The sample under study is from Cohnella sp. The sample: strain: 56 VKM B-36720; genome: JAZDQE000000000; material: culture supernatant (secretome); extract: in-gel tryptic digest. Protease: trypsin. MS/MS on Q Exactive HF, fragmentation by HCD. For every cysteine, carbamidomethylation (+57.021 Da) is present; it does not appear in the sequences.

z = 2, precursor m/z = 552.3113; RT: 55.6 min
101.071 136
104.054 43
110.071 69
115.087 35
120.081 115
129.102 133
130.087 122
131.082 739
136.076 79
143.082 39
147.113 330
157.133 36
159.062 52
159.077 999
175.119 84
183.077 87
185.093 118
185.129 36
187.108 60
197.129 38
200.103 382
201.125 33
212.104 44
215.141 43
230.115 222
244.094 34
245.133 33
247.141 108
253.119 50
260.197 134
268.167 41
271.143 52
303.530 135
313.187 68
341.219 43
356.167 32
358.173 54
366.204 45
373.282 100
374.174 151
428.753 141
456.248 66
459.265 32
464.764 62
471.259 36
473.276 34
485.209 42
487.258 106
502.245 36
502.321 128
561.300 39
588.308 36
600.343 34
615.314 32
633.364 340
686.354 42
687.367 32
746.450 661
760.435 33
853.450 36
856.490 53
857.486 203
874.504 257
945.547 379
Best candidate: SAAQLMELIK - confident, 99%
Mods: none
Share of listed intensity explained: 77%
Bonds covered: 8 of 9
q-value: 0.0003
From protein: Dihydroxy-acid dehydratase (ilvD, A0ABT6TIQ8)
Protein positions: 232-241
Precursor neutral mass: 1102.608 Da
Matched peaks:
101.071 136 imm Q
104.054 43 imm M
110.071 69 ?
115.087 35 int. AA-CO
120.081 115 ?
129.102 133 y_1-H2O+
130.087 122 y_1-NH3+
131.082 739 a_2+
136.076 79 ?
143.082 39 int. AA
147.113 330 y_1+
157.133 36 ?
159.062 52 ?
159.077 999 b_2+
175.119 84 ?
183.077 87 ?
185.093 118 ?
185.129 36 ?
187.108 60 ?
197.129 38 ?
200.103 382 int. AQ
201.125 33 ?
212.104 44 b_3-H2O+
215.141 43 ?
230.115 222 b_3+
244.094 34 ?
245.133 33 int. LM
247.141 108 ?
253.119 50 ?
260.197 134 y_2+
268.167 41 ?
271.143 52 int. AAQ
303.530 135 ?
313.187 68 int. AQL
341.219 43 ?
356.167 32 int. LME-H2O
358.173 54 b_4+
366.204 45 ?
373.282 100 y_3+
374.174 151 int. LME
428.753 141 y_7-H2O++
456.248 66 ?
459.265 32 ?
464.764 62 y_8-NH3++
471.259 36 b_5+
473.276 34 y_8++
485.209 42 ?
487.258 106 int. LMEL
502.245 36 ?
502.321 128 y_4+
561.300 39 ?
588.308 36 ?
600.343 34 ?
615.314 32 ?
633.364 340 y_5+
686.354 42 ?
687.367 32 ?
746.450 661 y_6+
760.435 33 ?
853.450 36 ?
856.490 53 ?
857.486 203 y_7-NH3+
874.504 257 y_7+
945.547 379 y_8+